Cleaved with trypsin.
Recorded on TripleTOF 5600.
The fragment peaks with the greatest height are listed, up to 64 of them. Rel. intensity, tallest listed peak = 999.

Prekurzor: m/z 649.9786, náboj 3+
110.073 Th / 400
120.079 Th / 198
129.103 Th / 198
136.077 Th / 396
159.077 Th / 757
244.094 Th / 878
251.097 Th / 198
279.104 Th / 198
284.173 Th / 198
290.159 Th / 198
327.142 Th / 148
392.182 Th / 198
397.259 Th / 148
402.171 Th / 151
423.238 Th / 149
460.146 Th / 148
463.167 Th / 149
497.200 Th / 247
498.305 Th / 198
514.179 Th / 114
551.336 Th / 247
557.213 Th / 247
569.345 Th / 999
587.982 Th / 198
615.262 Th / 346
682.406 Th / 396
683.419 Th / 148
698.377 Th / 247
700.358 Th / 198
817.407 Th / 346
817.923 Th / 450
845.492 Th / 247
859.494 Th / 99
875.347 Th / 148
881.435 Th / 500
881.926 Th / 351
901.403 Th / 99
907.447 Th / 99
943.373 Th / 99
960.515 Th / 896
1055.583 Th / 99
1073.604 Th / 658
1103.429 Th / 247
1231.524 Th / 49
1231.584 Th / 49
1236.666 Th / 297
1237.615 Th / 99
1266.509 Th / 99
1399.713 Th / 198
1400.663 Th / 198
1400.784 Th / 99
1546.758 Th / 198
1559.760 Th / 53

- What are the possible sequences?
  DAGASM[Oxidation]YYIDYIATLHK 99%

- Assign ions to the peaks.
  {"Imm-H": 110.073, "y1-H2O": 129.103, "Imm-Y": 136.077, "a2": 159.077, "b3": 244.094, "y2": 284.173, "internal YID": 392.182, "y3": 397.259, "internal ATLH": 423.238, "y4": 498.305, "y5-H2O": 551.336, "y5": 569.345, "y11(2+)": 700.358, "y13(2+)": 817.407, "y7": 845.492, "y15(2+)": 881.435, "b16(2+)": 901.403, "y8": 960.515, "y9-H2O": 1055.583, "y9": 1073.604, "b10": 1103.429, "y10": 1236.666, "b11": 1266.509, "y11": 1399.713, "y12": 1546.758}

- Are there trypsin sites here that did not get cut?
  Zero missed sites.